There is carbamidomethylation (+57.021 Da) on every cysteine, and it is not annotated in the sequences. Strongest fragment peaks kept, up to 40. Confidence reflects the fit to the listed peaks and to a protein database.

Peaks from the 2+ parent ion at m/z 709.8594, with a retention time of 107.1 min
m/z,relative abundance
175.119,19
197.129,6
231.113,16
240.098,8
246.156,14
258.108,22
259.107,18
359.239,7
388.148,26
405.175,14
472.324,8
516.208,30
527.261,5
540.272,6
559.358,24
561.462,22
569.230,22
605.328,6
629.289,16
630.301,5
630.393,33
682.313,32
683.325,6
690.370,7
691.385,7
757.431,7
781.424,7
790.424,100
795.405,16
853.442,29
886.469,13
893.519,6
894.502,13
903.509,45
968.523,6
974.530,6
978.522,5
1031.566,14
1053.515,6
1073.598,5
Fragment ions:
mz,ion
175.119,y1
246.156,y2
359.239,y3
472.324,y4
559.358,y5
630.393,y6
790.424,y7
903.509,y8
1031.566,y9
259.107,b2
388.148,b3
516.208,b4
629.289,b5
231.113,a2
240.098,EQ-H2O internal
258.108,EQ internal
405.175,FEQ internal
Assignment: [Gln->pyro-Glu]-QFEQLCASLLAR
Match probability: 99%
Also possible: none close
Modified residues: cyclisation to pyroglutamate on the N-terminus
Monoisotopic mass: 1417.7024 Da
Intensity explained: 63%
Protein's organism: Homo sapiens
Precursor neutral mass: 1417.704 Da
Stretches of unproven order: Q1-F2

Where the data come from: Material from Homo sapiens was analysed. Tandem mass spectra were obtained by HCD.